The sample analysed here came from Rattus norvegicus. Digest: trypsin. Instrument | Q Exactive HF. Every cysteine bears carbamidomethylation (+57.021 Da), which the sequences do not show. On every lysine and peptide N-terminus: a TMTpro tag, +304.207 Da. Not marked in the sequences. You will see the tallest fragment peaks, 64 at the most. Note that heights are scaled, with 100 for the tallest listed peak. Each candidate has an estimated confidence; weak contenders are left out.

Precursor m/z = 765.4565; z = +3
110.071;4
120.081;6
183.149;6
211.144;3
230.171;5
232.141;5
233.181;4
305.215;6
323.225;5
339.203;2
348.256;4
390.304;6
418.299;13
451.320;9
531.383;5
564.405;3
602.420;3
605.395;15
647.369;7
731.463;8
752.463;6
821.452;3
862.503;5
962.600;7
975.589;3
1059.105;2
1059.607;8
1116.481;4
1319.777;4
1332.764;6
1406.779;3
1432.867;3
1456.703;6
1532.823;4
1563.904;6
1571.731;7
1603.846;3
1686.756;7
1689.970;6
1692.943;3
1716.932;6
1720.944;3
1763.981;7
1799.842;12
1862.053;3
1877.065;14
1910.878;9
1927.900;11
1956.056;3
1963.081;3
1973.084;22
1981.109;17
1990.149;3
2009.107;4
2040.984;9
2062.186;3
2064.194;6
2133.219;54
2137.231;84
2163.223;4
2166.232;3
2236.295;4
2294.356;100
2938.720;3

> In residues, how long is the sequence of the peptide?
The peptide is 15 residues long.

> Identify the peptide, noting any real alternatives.
ILAEMLSNRPIFPGK [high]

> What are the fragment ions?
2294.356 = p, 605.395 = y3, 1877.065 = y14, 418.299 = b1, 451.320 = y1, 731.463 = b4, 1763.981 = y13, 962.600 = y6, 305.215 = cleaved tag, 752.463 = y4, 1332.764 = b9, 120.081 = imm F, 1563.904 = y11, 1689.970 = b12, 390.304 = a1, 862.503 = b5, 531.383 = b2, 1319.777 = y9, 602.420 = b3, 975.589 = b6, 1692.943 = y12, 1432.867 = y10

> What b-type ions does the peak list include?
b1, b2, b3, b4, b5, b6, b9 and b12.